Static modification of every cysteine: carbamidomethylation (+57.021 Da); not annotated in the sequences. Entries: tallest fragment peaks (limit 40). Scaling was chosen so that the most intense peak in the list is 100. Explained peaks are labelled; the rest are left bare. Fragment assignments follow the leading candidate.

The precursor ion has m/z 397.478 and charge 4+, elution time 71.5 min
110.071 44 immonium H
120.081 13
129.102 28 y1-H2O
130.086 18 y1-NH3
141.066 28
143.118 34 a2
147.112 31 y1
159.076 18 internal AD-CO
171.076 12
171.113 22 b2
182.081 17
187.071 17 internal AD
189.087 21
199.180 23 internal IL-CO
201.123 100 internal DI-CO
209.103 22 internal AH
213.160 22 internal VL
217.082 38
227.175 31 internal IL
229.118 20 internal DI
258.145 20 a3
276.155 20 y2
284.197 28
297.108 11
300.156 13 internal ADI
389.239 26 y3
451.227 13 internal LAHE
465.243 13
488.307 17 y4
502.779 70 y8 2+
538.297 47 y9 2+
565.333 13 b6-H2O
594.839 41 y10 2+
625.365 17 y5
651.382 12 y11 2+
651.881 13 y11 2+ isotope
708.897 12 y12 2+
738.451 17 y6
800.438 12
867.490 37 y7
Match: VADILAHEIHVLEK, 99%
PTMs: none
Molecular formula: C72H119N19O21
Theoretical neutral mass: 1585.8828 Da
Explained intensity: 81%
Bonds covered: 12 of 13
Observed mass: 1585.883 Da
Order not fixed by the main ion series: V1-A2

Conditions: The sample derives from Homo sapiens. Sample conditions: material: lung tissue; clinical group: adjacent non-malignant lung tissue; method: nanoLC-MS/MS, Q Exactive Plus, data-dependent, label-free. The spectra were recorded with HCD fragmentation.